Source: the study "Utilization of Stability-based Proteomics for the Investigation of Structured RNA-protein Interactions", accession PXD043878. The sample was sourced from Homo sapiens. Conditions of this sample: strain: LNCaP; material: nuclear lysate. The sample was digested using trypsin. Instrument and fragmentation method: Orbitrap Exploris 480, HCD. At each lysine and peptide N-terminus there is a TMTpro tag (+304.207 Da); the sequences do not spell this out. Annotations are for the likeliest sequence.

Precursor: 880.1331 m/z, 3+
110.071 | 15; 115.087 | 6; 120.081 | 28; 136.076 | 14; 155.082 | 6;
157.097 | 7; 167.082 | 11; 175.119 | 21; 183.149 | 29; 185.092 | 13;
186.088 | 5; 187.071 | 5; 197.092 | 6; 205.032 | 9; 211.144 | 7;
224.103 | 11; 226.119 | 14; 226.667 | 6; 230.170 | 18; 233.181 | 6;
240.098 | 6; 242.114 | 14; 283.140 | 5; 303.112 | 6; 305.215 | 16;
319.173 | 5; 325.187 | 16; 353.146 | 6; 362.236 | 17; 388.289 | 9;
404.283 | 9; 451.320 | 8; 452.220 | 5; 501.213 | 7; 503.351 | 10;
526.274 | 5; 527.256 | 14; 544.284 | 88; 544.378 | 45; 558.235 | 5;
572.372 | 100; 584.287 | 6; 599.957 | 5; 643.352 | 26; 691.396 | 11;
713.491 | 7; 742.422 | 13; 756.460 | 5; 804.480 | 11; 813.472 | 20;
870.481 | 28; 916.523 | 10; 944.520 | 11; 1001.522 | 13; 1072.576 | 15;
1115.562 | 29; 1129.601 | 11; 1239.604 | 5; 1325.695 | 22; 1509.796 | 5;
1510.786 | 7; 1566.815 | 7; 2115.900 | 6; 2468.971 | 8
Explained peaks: 175.119 y(1) +R, 319.173 y(3) +GS, 544.284 y(5) +PQ, 643.352 y(6) +V, 742.422 y(7) +V, 870.481 y(9) +GA, 1001.522 y(10) +M, 1115.562 y(11) +N, 1325.695 y(13) +PI, 1509.796 y(15) +PS, 1566.815 y(16) +G, 362.236 b(1) +G, 572.372 b(3) +PI, 756.460 b(5) +PS, 813.472 b(6) +G, 944.520 b(7) +M, 1072.576 b(8) +Q, 1129.601 b(9) +G, 526.274 y(5)-H2O, 527.256 y(5)-NH3, 544.378 a(3), 916.523 a(7), 155.082 internal GP, 157.097 internal PS-CO, 167.082 internal PS-H2O, 183.149 internal PI-CO, 185.092 internal PS, 186.088 internal QG, 211.144 internal PI, 224.103 internal PSG-H2O, 226.119 internal PQ, 242.114 internal PSG, 283.140 internal QGP, 303.112 internal NMG, 325.187 internal PIN, 501.213 internal PSGMQ, 558.235 internal PSGMQG, 584.287 internal PINMGA, 305.215 tag ion, 1510.786 y(15) isotope
Best candidate: GPIPSGMQGPSPINMGAVVPQGSR
How sure: 0.99
Elemental formula: C107[13C]7H189N31[15N]2O34S2
Calculated mass: 2637.3692 Da
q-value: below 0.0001
From protein: Cleavage stimulation factor subunit 2 (CSTF2, P33240)
Position in protein: 476-499
Residues whose order the peaks leave open: P2-I3, P4-S5, P10-S11, P12-I13, G16-A17, P20-Q21, G22-S23